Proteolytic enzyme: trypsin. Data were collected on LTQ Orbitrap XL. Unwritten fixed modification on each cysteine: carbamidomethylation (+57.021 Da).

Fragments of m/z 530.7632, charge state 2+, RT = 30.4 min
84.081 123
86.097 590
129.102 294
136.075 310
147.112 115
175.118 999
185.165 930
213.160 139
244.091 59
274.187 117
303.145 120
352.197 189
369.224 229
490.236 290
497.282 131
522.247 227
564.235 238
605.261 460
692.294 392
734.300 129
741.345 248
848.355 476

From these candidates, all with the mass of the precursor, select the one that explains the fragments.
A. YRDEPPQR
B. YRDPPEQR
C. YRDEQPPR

C, namely YRDEQPPR. Matches among the b and y ions: 4 for A, 2 for B and 6 for C.

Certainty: 99%
Assigned peaks: y1 175.12, y3 369.22, y4 497.28, y6 741.35, b4 564.24, b5 692.29, y3-NH3 352.20, b2-NH3 303.15, precursor-NH3++ 522.25, Imm-Y 136.08